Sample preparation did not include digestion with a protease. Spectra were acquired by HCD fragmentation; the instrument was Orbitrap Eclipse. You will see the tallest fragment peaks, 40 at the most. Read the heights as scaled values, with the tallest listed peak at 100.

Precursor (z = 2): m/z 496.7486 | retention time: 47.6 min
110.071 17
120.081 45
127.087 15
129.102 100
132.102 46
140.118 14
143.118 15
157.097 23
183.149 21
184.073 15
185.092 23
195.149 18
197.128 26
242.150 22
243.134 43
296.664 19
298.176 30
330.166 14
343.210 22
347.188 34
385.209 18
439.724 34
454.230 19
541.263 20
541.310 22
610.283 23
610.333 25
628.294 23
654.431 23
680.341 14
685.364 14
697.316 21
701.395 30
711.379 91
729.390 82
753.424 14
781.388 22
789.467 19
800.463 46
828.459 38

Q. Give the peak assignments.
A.
| m/z | ion |
|---|---|
| 132.102 | y(1) +L |
| 185.092 | b(2) +SP |
| 298.176 | b(3) +I |
| 385.209 | b(4) +S |
| 242.150 | y(2)-H2O |
| 243.134 | y(2)-NH3 |
| 330.166 | y(3)-NH3 |
| 454.230 | b(5)-H2O |
| 541.263 | b(6)-H2O |
| 628.294 | b(7)-H2O |
| 157.097 | a(2) |

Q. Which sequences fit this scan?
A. SPISSSSSQL
Probability: 0.99

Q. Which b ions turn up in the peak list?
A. b2, b3 and b4.

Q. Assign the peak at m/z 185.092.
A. The signal at m/z 185.092 corresponds to b(2), namely the first 2 residues (SP), charge 1+.

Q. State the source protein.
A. Histone-lysine N-methyltransferase SETD1B (SETD1B, Q9UPS6), residues 531 to 540.